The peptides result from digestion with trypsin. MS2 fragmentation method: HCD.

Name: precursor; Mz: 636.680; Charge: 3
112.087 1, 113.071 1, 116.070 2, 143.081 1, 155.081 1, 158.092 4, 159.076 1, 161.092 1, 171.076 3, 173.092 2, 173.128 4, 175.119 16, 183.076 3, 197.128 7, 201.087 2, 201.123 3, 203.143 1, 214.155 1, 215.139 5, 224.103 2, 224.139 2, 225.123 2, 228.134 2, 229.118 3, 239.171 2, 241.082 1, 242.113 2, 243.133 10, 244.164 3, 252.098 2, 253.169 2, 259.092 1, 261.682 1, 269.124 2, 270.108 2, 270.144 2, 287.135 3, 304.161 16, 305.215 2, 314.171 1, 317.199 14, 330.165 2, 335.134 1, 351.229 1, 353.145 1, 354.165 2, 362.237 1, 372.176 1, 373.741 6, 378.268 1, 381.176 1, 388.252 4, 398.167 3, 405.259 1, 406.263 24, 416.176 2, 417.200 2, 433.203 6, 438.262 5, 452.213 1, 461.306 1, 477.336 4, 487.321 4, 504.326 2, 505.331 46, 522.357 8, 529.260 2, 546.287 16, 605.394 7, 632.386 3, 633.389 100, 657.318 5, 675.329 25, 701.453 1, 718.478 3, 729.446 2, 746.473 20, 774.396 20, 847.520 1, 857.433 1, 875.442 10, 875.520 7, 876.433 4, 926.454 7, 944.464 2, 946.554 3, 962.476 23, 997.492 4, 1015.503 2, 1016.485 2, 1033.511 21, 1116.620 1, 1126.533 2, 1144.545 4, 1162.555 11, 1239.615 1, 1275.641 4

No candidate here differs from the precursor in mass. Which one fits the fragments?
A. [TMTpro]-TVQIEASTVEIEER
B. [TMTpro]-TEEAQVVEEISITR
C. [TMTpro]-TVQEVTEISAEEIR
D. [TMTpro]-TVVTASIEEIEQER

A: [TMTpro]-TVQIEASTVEIEER. b and y ions with a match: 17 for A, 2 for B, 6 for C and 4 for D.

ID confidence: 0.99
Assigned peaks: 175.119 = y1; 304.161 = y2; 433.203 = y3; 546.287 = y4; 675.329 = y5; 774.396 = y6; 875.442 = y7; 962.476 = y8; 1033.511 = y9; 1162.555 = y10; 1275.641 = y11; 406.263 = b1; 505.331 = b2; 633.389 = b3; 746.473 = b4; 875.520 = b5; 946.554 = b6; 158.092 = y1-NH3; 287.135 = y2-NH3; 416.176 = y3-NH3; 529.260 = y4-NH3; 657.318 = y5-H2O; 857.433 = y7-H2O; 944.464 = y8-H2O; 1015.503 = y9-H2O; 1016.485 = y9-NH3; 1144.545 = y10-H2O; 487.321 = b2-H2O; 729.446 = b4-NH3; 1116.620 = b8-H2O; 378.268 = a1; 477.336 = a2; 605.394 = a3; 718.478 = a4; 847.520 = a5; 159.076 = internal-AS; 173.092 = internal-EA-CO; 173.128 = internal-TV-CO; 183.076 = internal-EA-H2O; 201.087 = internal-EA; 201.123 = internal-TV; 215.139 = internal-IE-CO; 225.123 = internal-IE-H2O; 228.134 = internal-VQ; 229.118 = internal-VE; 241.082 = internal-EE-H2O; 243.133 = internal-IE; 259.092 = internal-EE; 314.171 = internal-IEA; 330.165 = internal-TVE; 354.165 = internal-EIE-H2O; 372.176 = internal-EIE; 417.200 = internal-STVE; 112.087 = immonium R-NH3; 305.215 = intact tag